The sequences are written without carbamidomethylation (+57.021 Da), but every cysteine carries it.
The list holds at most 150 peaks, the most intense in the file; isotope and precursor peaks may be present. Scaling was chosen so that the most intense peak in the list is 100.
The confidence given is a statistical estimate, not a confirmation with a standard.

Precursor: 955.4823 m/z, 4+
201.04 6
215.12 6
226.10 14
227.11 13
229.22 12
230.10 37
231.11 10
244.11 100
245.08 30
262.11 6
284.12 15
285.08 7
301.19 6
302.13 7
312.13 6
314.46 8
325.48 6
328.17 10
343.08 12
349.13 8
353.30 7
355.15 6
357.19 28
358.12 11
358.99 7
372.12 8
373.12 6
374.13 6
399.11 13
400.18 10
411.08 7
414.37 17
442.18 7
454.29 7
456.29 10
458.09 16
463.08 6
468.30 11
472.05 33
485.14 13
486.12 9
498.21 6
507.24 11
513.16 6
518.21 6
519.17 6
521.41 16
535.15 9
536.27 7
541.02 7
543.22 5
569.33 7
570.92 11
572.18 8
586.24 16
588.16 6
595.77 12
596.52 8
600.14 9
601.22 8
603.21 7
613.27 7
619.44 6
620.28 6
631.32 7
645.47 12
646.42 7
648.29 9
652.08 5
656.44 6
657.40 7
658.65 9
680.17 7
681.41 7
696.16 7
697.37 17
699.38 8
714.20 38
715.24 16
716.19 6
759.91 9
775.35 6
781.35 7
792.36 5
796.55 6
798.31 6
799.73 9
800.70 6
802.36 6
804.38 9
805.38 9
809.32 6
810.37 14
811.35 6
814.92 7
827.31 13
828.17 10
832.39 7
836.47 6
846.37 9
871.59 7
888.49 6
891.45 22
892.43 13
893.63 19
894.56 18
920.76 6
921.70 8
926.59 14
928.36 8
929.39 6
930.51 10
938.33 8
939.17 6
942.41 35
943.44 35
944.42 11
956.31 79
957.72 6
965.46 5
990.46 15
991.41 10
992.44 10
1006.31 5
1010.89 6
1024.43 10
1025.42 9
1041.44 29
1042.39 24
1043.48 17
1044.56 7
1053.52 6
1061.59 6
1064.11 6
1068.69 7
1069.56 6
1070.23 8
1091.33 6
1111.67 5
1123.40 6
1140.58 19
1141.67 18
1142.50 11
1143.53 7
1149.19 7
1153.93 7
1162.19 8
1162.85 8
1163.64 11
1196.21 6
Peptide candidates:
1. TQIDQQIDVVPVSDFTQYDHVLDTAVSFNWIPK 0.99
Mods: none; Error: +4.2 ppm; Cleavages seen: 17 of 32; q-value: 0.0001; Source protein: 5-methyltetrahydropteroyltriglutamate--homocysteine methyltransferase (metE, P80877); Species: Bacillus subtilis; Neutral mass: 3817.900 Da
Peak assignments: 226.10 y(2)-H2O, 230.10 b(2), 244.11 y(2), 343.08 b(3), 357.19 y(3), 458.09 b(4), 543.22 y(4), 586.24 b(5), 657.40 y(5), 714.20 b(6), 715.24 b(6) M+1, 804.38 y(6), 809.32 b(7)-H2O, 810.37 b(7)-NH3, 811.35 b(7)-NH3 M+1, 827.31 b(7), 891.45 y(7), 892.43 y(7) M+1, 942.41 b(8), 990.46 y(8), 991.41 y(8) M+1, 1024.43 b(9)-NH3, 1041.44 b(9), 1042.39 b(9) M+1, 1061.59 y(9), 1140.58 b(10)

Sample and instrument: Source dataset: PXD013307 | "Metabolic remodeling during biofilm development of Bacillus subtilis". Sample from Bacillus subtilis subsp. subtilis NCIB 3610 = ATCC 6051 = DSM 10. The peptides result from digestion with trypsin. For these spectra the fragmentation method was HCD. Low-resolution MS/MS; allow 0.5 m/z on fragment masses.